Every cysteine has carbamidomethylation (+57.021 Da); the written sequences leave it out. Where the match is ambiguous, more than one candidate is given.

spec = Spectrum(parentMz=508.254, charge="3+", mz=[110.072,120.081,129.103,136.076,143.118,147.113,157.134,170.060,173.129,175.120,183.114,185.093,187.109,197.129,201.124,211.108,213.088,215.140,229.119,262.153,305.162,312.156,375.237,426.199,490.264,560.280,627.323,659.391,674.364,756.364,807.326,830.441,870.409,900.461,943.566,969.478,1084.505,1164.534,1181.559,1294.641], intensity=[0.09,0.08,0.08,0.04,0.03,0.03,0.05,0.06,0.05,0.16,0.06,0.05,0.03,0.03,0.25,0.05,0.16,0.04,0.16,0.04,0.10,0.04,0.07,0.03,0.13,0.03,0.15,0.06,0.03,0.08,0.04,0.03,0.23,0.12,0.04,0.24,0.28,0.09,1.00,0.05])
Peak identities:
- y1+, 175.120
- y2+, 262.153
- y3+, 375.237
- y4+, 490.264
- y5+, 627.323
- y6+, 756.364
- y7+, 870.409
- y8+, 969.478
- y9+, 1084.505
- y10+, 1181.559
- y11+, 1294.641
- b2+, 229.119
- y5-H2O++, 305.162
- y10-NH3+, 1164.534
- b2-H2O+, 211.108
- a2+, 201.124
- internal PD-CO, 185.093
- internal PD, 213.088
- internal PDV, 312.156
- internal PDVN, 426.199
- imm. H, 110.072
Proposed peptide: EVIPDVNEHDISR
Reliability: confident, 99%
Other possibilities: n/a
Modifications: none
Calculated monoisotopic mass: 1521.7423 Da
Matched intensity: 79%
Backbone bonds with an ion: 11 of 12
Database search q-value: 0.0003
Species: Enterobacter cloacae
Residues whose order the peaks leave open: E1-V2

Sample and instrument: Species: Enterobacter cloacae. Digest: trypsin. Instrument for these spectra: Q Exactive Plus. Charge deconvolution was applied to those fragments whose charge was readable.